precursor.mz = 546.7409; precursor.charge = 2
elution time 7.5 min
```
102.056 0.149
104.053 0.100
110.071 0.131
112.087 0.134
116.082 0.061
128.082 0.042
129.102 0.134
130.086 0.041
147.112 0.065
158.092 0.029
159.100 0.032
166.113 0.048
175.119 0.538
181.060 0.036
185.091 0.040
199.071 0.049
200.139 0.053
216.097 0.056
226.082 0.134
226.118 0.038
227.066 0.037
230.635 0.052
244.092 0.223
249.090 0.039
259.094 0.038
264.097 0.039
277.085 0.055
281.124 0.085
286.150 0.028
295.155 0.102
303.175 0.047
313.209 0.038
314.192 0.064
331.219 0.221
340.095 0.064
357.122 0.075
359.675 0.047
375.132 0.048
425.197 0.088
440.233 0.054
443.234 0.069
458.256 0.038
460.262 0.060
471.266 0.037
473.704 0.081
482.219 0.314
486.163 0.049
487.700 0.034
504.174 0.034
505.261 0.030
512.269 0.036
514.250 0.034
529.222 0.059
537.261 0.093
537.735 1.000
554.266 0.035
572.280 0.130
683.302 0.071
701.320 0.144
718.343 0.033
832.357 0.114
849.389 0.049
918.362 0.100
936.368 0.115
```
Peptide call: ENMEEERR
Assignment confidence: 99%
Next best: none found
Modifications: none | Calculated monoisotopic mass: 1091.4666 Da | Share of listed intensity explained: 71% | Cleavages seen: 7 of 7 | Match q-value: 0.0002 | From protein: Cysteine synthase (AXG93_1913s1090, A0A176WIG9) | Protein's organism: Marchantia polymorpha | Stretches of unproven order: none
Assigned peaks: 102.056 -> a1, 104.053 -> imm. M, 112.087 -> imm. R-NH3, 158.092 -> y1-NH3, 175.119 -> y1, 216.097 -> a2, 226.082 -> b2-H2O, 227.066 -> b2-NH3, 244.092 -> b2, 259.094 -> EE internal, 286.150 -> y4-H2O²⁺, 295.155 -> y4²⁺, 313.209 -> y2-H2O, 314.192 -> y2-NH3, 331.219 -> y2, 357.122 -> b3-H2O, 359.675 -> y5²⁺, 375.132 -> b3, 425.197 -> y6²⁺, 443.234 -> y3-NH3, 460.262 -> y3, 473.704 -> y7-NH3²⁺, 482.219 -> y7²⁺, 486.163 -> b4-H2O, 504.174 -> b4, 537.735 -> parent-H2O²⁺, 572.280 -> y4-NH3, 701.320 -> y5-NH3, 718.343 -> y5, 832.357 -> y6-NH3, 849.389 -> y6, 918.362 -> b7

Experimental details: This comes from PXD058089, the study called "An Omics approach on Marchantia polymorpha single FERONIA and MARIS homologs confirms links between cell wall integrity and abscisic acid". Organism: Marchantia polymorpha. Experimental condition: run type: fraction series; material: thallus with rhizoids; pooled conditions: Tak-1, Tak-2, Mpfer-1, Mpmri-1; extract: strong cation exchange fractionation; fraction: SCX fraction 7. Enzyme: trypsin. MS2 spectra: HCD, acquired on Q Exactive Plus.